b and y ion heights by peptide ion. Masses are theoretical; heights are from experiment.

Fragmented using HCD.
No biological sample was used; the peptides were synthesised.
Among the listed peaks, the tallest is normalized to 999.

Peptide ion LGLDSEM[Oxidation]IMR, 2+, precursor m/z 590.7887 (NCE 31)
171.113 342 b2+
175.119 250 y1+
284.197 109 b3+
306.159 113 y2+
399.224 183 b4+
419.243 55 y3+
566.279 187 y4+
695.321 162 y5+
782.354 620 y6+
897.380 999 y7+
1010.465 202 y8+
1067.486 549 y9+

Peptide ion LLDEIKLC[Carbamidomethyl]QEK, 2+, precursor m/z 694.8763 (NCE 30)
147.113 313 y1+
227.175 405 b2+
276.155 225 y2+
342.202 335 b3+
403.215 21 y6++
404.214 73 y3+
459.758 123 y7++
471.245 524 b4+
524.279 196 y8++
557.302 20 b9++
564.245 350 y4+
581.792 943 y9++
584.329 118 b5+
638.334 717 y10++
677.329 638 y5+
712.424 56 b6+
805.424 782 y6+
825.508 129 b7+
918.508 407 y7+
985.539 93 b8+
1047.550 249 y8+
1113.597 70 b9+
1162.577 999 y9+
1242.640 117 b10+
1275.661 68 y10+

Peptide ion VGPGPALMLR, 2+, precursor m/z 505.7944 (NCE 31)
157.097 44 b2+
175.119 63 y1+
254.150 15 b3+
288.203 29 y2+
311.171 62 b4+
350.712 434 y6++
379.223 85 y7++
419.243 105 y3+
427.749 999 y8++
456.260 300 y9++
532.328 114 y4+
603.365 95 y5+
700.417 429 y6+
757.439 518 y7+
854.492 115 y8+
911.513 125 y9+

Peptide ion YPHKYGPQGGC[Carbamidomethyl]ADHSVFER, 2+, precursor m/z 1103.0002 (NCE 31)
175.119 184 y1+
261.123 27 b2+
398.182 228 b3+
451.230 72 y3+
526.277 52 b4+
550.298 70 y4+
637.330 101 y5+
689.341 79 b5+
730.323 48 y13++
746.362 40 b6+
758.833 69 y14++
774.389 999 y6+
840.365 64 y15++
889.416 38 y7+
904.413 179 y16++
972.942 270 y17++
1021.469 106 y18++
1085.516 156 b10+

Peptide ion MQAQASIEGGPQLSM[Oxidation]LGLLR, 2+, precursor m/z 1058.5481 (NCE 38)
175.119 321 y1+
260.106 999 b2+
288.203 97 y2+
331.143 558 b3+
401.287 58 y3+
458.309 236 y4+
459.202 93 b4+
530.239 85 b5+
571.393 155 y5+
617.271 21 b6+
718.428 25 y6+
805.460 160 y7+
918.544 27 y8+
1143.655 93 y10+
1200.677 66 y11+
1257.698 144 y12+
1386.741 106 y13+
1499.825 17 y14+

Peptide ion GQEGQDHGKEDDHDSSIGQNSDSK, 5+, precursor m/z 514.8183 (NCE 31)
147.113 100 y1+
186.087 892 b2+
218.606 19 y4++
234.145 767 y2+
275.627 40 y5++
315.130 105 b3+
339.656 47 y6++
349.172 264 y3+
368.167 25 y7++
372.151 11 b4+
424.709 18 y8++
436.204 512 y4+
478.527 57 b13+++
516.870 50 b14+++
545.880 148 b15+++
550.247 999 y5+
574.891 274 b16+++
591.245 18 b11++
612.586 35 b17+++
615.237 25 b6+
631.593 90 b18+++
674.279 40 b19+++
678.305 93 y6+
717.287 109 b13++
735.327 250 y7+
752.296 130 b7+
752.811 43 y14++
774.801 28 b14++
809.317 31 b8+
817.332 75 y15++
818.317 58 b15++
861.833 277 b16++
918.375 67 b17++
946.886 69 b18++

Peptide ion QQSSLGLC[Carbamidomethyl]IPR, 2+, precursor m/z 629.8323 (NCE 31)
175.119 58 y1+
257.124 84 b2+
272.172 352 y2+
344.156 36 b3+
385.256 75 y3+
414.742 22 y7++
431.188 10 b4+
545.286 235 y4+
565.803 9 y10++
658.370 152 y5+
715.392 999 y6+
828.476 341 y7+
915.508 194 y8+
1002.540 590 y9+
1130.599 31 y10+

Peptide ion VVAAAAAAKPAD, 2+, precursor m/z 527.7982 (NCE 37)
134.045 21 y1+
199.144 999 b2+
205.082 24 y2+
270.181 555 b3+
286.656 10 y6++
302.135 626 y3+
322.174 17 y7++
341.218 130 b4+
357.693 10 y8++
393.211 1 y9++
412.255 37 b5+
430.230 221 y4+
483.293 23 b6+
501.267 101 y5+
554.330 9 b7+
572.304 131 y6+
643.341 122 y7+
714.378 78 y8+
785.415 46 y9+
856.452 86 y10+
955.521 6 y11+

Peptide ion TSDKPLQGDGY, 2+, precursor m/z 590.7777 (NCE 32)
182.081 999 y1+
189.087 370 b2+
239.103 544 y2+
304.114 126 b3+
354.130 255 y3+
385.706 21 b7++
411.151 378 y4+
432.209 126 b4+
471.730 14 b9++
529.262 90 b5+
539.210 147 y5+
642.346 224 b6+
749.346 446 y7+
770.404 248 b7+
827.426 183 b8+
877.441 178 y8+
942.453 152 b9+
992.468 443 y9+
999.474 170 b10+
1079.500 229 y10+

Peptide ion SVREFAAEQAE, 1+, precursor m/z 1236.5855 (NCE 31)
187.108 56 b2+
219.098 31 y2+
343.209 321 b3+
347.156 67 y3+
472.251 223 b4+
476.199 40 y4+
547.236 83 y5+
618.273 101 y6+
619.320 62 b5+
690.357 149 b6+
761.394 155 b7+
890.437 999 b8+
1018.495 172 b9+
1050.485 106 y9+
1089.532 390 b10+

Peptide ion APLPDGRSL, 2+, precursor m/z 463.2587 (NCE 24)
132.102 4 y1+
169.097 255 b2+
219.134 2 y2+
282.181 286 b3+
322.672 150 y6++
379.214 151 y7++
397.711 8 b8++
427.740 187 y8++
432.257 47 y4+
494.261 9 b5+
547.283 30 y5+
644.336 999 y6+
707.383 2 b7+
757.420 177 y7+
794.416 3 b8+
854.473 14 y8+

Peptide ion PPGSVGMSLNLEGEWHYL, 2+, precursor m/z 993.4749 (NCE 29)
195.113 38 b2+
252.134 50 b3+
295.165 81 y2+
339.166 175 b4+
432.224 933 y3+
438.235 358 b5+
495.256 66 b6+
618.303 300 y4+
626.297 289 b7+
713.329 135 b8+
747.346 56 y5+
804.367 314 y6+
824.395 66 y14++
826.413 261 b9+
846.396 999 b16++
927.928 476 b17++
933.410 195 y7+
940.456 322 b10+
944.949 267 y17++
1046.494 52 y8+
1053.540 235 b11+
1160.537 60 y9+
1182.582 320 b12+
1360.653 80 y11+
1368.646 692 b14+
1548.715 63 y13+
1554.726 443 b15+
1791.837 41 y16+